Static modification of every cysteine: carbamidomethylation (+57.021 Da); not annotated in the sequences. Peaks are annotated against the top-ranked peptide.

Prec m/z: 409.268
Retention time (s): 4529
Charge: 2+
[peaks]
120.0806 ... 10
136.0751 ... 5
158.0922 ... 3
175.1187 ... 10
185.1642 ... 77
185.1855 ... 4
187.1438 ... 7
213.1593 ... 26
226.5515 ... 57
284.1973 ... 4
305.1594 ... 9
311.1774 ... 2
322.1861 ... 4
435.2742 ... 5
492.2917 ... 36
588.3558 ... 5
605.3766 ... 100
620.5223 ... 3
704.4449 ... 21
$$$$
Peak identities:
175.12  y1+
322.19  y2+
435.27  y3+
492.29  y4+
605.38  y5+
704.44  y6+
213.16  b2+
158.09  y1-NH3+
305.16  y2-NH3+
185.16  a2+
284.20  internal IGL
120.08  immonium F
Shortlist: {"IVIGLFR": "confident"}
Modified residues: none
Elemental formula: C40H68N10O8
Calculated monoisotopic mass: 816.5222 Da
Cleavages seen: 6 of 6
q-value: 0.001
From protein: 2-oxoacid:ferredoxin oxidoreductase subunit beta (CBS1_03135, A0ABX5QQT6)
Species: Fervidobacterium changbaicum
Stretches of unproven order: none

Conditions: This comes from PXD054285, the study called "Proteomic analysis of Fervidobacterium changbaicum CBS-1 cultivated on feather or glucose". Organism(s): Fervidobacterium changbaicum. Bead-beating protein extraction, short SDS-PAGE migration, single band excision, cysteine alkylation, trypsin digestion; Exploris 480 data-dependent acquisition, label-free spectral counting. Experimental condition: strain: CBS-1; genome: CP026721. Digestion: trypsin. The spectra were recorded on Orbitrap Exploris 480.